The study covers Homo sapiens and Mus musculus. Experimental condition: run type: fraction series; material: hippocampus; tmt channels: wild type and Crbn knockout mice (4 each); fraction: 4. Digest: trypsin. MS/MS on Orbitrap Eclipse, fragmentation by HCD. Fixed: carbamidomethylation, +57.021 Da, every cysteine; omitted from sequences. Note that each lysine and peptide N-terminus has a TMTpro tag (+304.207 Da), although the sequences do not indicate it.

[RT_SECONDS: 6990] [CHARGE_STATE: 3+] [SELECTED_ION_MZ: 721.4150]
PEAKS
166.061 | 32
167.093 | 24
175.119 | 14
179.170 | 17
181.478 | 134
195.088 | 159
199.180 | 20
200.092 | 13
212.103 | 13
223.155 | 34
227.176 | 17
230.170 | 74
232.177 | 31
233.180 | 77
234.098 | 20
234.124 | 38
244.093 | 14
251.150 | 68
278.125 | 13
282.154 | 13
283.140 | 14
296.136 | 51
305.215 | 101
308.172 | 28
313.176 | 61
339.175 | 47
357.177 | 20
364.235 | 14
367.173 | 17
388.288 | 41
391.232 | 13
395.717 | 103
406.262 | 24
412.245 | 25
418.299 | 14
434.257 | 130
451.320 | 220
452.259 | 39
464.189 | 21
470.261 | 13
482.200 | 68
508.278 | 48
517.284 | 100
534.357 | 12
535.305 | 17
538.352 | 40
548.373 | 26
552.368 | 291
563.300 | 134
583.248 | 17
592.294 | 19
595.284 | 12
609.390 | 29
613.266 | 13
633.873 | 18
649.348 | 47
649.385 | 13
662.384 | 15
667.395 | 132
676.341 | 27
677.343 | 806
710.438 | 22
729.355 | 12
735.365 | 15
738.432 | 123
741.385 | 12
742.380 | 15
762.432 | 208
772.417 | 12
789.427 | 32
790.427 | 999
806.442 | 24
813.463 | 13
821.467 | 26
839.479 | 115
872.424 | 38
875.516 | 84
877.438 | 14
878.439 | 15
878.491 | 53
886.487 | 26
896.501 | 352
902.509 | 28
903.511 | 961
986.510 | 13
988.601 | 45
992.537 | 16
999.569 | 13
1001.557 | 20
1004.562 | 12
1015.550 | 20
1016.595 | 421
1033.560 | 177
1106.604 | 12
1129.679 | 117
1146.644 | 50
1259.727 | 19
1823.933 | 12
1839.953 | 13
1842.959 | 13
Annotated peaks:
  167.093 int. HG-CO
  195.088 int. HG
  199.180 int. LL-CO
  223.155 int. IH-CO
  227.176 int. LL
  244.093 int. EN
  251.150 int. IH
  278.125 int. HGT-H2O
  296.136 int. HGT
  305.215 intact tag
  308.172 int. IHG
  357.177 int. ENL
  364.235 int. IIH
  367.173 int. HGTA
  406.262 a1
  434.257 b1
  451.320 y1
  470.261 int. ENLL
  508.278 y7-H2O 2+
  517.284 y7 2+
  534.357 y2-H2O
  535.305 a2
  552.368 y2
  563.300 b2
  633.873 b8 2+
  649.348 a3
  649.385 y3-H2O
  662.384 b9 2+
  667.395 y3
  677.343 b3
  738.432 y4
  762.432 a4
  772.417 b4-H2O
  790.427 b4
  821.467 y5-H2O
  839.479 y5
  875.516 a5
  878.491 y6-H2O
  886.487 b5-NH3
  896.501 y6
  903.511 b5
  988.601 a6
  999.569 b6-NH3
  1015.550 y7-H2O
  1016.595 b6
  1033.560 y7
  1129.679 b7
  1146.644 y8
  1259.727 y9
Leading candidate: EENLLIIHGTADTK
Confidence: 70%
Other possibilities: EENILIIHGTADTK (prob. 30%)